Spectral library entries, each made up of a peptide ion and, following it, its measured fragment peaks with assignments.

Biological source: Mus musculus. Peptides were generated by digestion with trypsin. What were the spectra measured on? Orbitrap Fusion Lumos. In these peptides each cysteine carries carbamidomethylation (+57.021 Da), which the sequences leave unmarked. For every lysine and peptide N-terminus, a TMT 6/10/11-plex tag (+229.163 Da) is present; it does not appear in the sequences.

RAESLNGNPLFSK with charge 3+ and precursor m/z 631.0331
120.081	13	F immonium
121.029	7	?
136.076	4	?
149.060	14	?
175.119	6	?
176.160	4	?
183.149	23	int. PL-CO
188.160	4	?
211.144	10	int. PL
230.171	49	tag ion
248.181	23	?
256.130	9	?
291.134	4	?
293.680	6	b3++
331.218	7	?
337.196	5	b4++
343.255	4	?
344.250	3	?
376.276	36	y1
379.740	9	?
393.737	5	b5++
402.252	5	y5-NH3++
430.287	5	?
436.761	6	?
450.759	21	b6++
463.308	63	y2
465.272	8	?
479.270	24	b7++
507.770	4	?
513.781	16	?
522.294	18	?
527.779	14	b8-NH3++
536.292	79	b8++
562.307	4	?
569.325	6	b3-NH3
576.306	4	b9-NH3++
584.818	17	b9++
586.352	4	b3
592.367	5	y3-H2O
610.377	100	y3
629.321	4	?
632.847	4	b10-NH3++
638.347	5	?
656.358	11	b4-NH3
670.839	4	?
723.461	27	y4
758.472	5	a5
769.440	7	b5-NH3
786.467	7	b5
820.514	28	y5
831.496	7	?
883.483	5	b6-NH3
900.509	7	b6
929.537	6	a7
940.505	5	b7-NH3
957.532	17	b7
974.556	10	y7-NH3
1009.526	4	?
1026.554	10	?
1043.580	19	a8
1054.549	12	b8-NH3
1071.574	46	b8
1103.638	8	?
1105.647	3	?
Posterior probability: 99%

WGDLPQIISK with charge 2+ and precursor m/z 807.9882
120.081	8	?
133.043	2	?
136.076	8	?
159.092	5	W immonium
169.134	2	?
173.150	6	?
175.119	4	?
175.156	2	?
176.160	7	?
186.153	5	?
188.160	8	?
225.124	2	?
226.119	19	int. PQ
229.167	3	?
230.171	100	tag ion
248.181	33	?
273.213	2	?
289.209	2	?
315.260	2	?
317.203	3	?
321.157	2	?
331.256	2	?
339.204	14	int. LPQ
343.255	4	?
376.277	22	y1
388.256	7	a1
416.250	10	b1
424.292	2	?
452.288	6	int. LPQI
463.309	27	y2
463.331	2	?
473.272	6	b2
473.329	2	?
490.298	3	?
516.314	6	?
553.339	2	?
574.340	2	?
576.393	18	y3
587.296	2	?
588.299	100	b3
621.868	2	?
659.432	2	?
673.389	7	a4
681.414	2	?
687.425	3	?
689.477	11	y4
700.375	2	?
701.383	25	b4
759.474	2	?
798.437	4	b5
800.511	4	y5-NH3
817.536	3	y5
898.498	4	a6
914.588	24	y6
926.495	16	b6
1011.584	4	a7
1027.673	8	y7
1039.580	6	b7
1125.668	2	y8-NH3
1152.660	2	b8
1199.719	4	y9
1457.836	3	?
1459.843	2	?
1460.845	4	?
Posterior probability: 99%

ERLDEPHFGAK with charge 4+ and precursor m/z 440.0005
120.081	100	F immonium
136.076	29	?
158.093	6	?
159.092	9	?
167.093	6	?
173.150	6	?
175.119	27	?
176.160	6	?
183.113	5	?
185.108	6	?
191.118	18	?
207.124	9	?
219.113	19	?
220.117	22	?
227.103	7	?
230.171	77	tag ion
248.181	21	?
257.636	5	?
258.161	8	b2++
272.172	9	?
276.135	9	int. FGA
277.138	12	?
288.204	6	?
291.185	7	?
305.182	5	?
329.239	5	?
331.219	6	a1
336.224	8	?
339.235	8	?
343.255	7	?
359.214	17	b1
360.200	7	?
367.230	30	?
372.217	68	b4++
376.277	56	y1
377.555	8	?
377.889	27	?
403.231	5	?
416.250	6	?
422.741	17	?
436.738	22	b5++
447.314	21	y2
458.282	29	?
472.297	18	?
478.773	5	?
479.273	7	?
483.289	6	?
485.265	14	b6++
498.288	6	b2-NH3
504.335	34	y3
514.298	12	?
523.345	6	?
539.796	13	?
553.309	13	?
553.794	6	b7++
571.367	6	?
589.311	5	?
613.332	5	?
651.404	11	y4
700.409	6	?
709.409	5	?
721.395	6	?
726.400	6	b4-NH3
743.427	5	b4
Posterior probability: 99%

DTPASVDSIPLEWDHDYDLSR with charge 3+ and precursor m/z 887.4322
136.076	11	Y immonium
158.092	12	y1-NH3
159.092	10	W immonium
159.113	14	int. SV-CO
175.119	33	y1
183.149	53	int. IP-CO
187.108	9	int. SV
201.124	10	int. SI
211.144	35	int. IP
215.103	13	int. VD
225.160	15	?
230.170	94	tag ion
253.093	26	int. DH
253.155	16	?
258.155	14	?
262.151	12	y2
302.135	12	int. SVD
340.187	19	int. PLE
342.182	13	?
343.255	19	?
345.198	34	b1
368.121	14	int. DHD
375.236	70	y3
376.276	48	?
377.719	13	?
390.214	18	?
402.220	10	?
418.250	14	a2
446.245	68	b2
456.338	9	?
461.250	9	?
475.345	12	?
499.273	13	?
531.184	15	int. DHDY
556.365	14	?
585.381	11	?
586.341	22	a4
614.335	78	b4
646.212	9	?
650.335	22	?
653.326	69	y5
660.370	10	?
672.418	9	?
673.372	15	a5
683.357	51	b5-H2O
701.367	99	b5
768.352	25	y6
772.440	9	a6
785.496	9	?
800.435	18	b6
905.411	65	y7
915.462	100	b7
931.458	9	?
974.499	13	a8
984.484	50	b8-H2O
1002.495	52	b8
1016.490	14	?
1020.440	14	y8
1115.579	11	b9
1206.515	18	y9
1336.564	13	?
1448.641	10	y11
1545.698	17	y12
1546.700	27	y12 iso1
Posterior probability: 99%

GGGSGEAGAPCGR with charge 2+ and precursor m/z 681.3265
136.076	9	?
157.109	9	y1-H2O
158.092	24	y1-NH3
167.081	7	?
172.108	7	?
175.119	73	y1
176.160	9	?
178.301	15	?
186.153	12	?
188.160	14	?
215.114	7	y2-NH3
218.059	12	int. CG
224.103	7	?
225.043	7	?
229.130	10	?
230.096	35	int. PC-CO
230.170	100	tag ion
232.140	21	y2
246.156	73	?
248.180	10	?
255.145	12	?
258.091	45	int. PC
259.197	14	a1
273.212	11	?
287.192	25	b1
301.207	27	?
315.112	14	int. PCG
316.218	11	a2
332.138	28	?
337.669	8	?
338.182	20	?
339.166	7	?
344.214	7	b2
344.249	10	?
372.244	22	?
373.240	7	a3
375.145	26	y3-NH3
376.276	7	?
429.191	21	?
460.272	8	a4
472.197	62	y4-NH3
488.268	10	b4
489.223	31	y4
543.232	8	y5-NH3
545.287	19	b5
617.283	14	y6
635.821	7	?
646.334	22	a6
674.329	51	b6
688.318	35	y7
717.373	9	a7
745.366	23	b7
802.388	90	b8
845.430	42	a9
873.424	60	b9
875.382	8	?
991.441	12	?
1075.457	10	y12
1076.459	11	y12 iso1
1132.479	16	?
1186.492	13	?
1189.500	15	?
1203.515	36	?
1204.515	79	?
Posterior probability: 99%

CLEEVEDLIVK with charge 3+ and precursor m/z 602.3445
120.081	3	?
136.076	1	?
173.150	2	?
176.160	2	?
183.113	3	?
185.165	3	?
188.160	1	?
199.072	2	?
199.181	2	?
201.124	6	int. EV-CO
211.108	1	int. EV-H2O
217.082	1	int. ED-CO
227.066	7	int. ED-H2O
229.119	6	int. EV
230.170	25	tag ion
241.082	2	int. EE-H2O
245.077	7	int. ED
248.181	3	?
259.093	1	int. EE
294.145	3	?
316.668	2	?
331.255	2	?
340.151	1	int. EEV-H2O
344.146	4	int. VED
358.162	2	int. EEV
359.250	2	y1-NH3
362.206	4	a1
375.274	2	?
376.276	72	y1
381.189	3	?
386.260	1	?
390.201	12	b1
430.724	1	?
473.272	2	?
473.329	9	?
474.341	2	?
475.291	4	a2
475.345	100	y2
479.259	1	?
489.361	3	?
503.286	18	b2
574.319	3	?
584.361	15	?
588.429	32	y3
604.333	4	a3
632.328	32	b3
701.513	5	y4
733.376	12	a4
743.360	1	b4-H2O
760.367	2	?
761.371	84	b4
816.541	4	y5
832.445	4	a5
842.427	1	b5-H2O
860.439	27	b5
945.584	2	y6
961.489	1	a6
989.482	8	b6
1032.523	2	?
1086.497	3	b7-H2O
1103.504	1	?
1104.508	65	b7
1189.597	1	a8
1217.593	5	b8
Posterior probability: 99%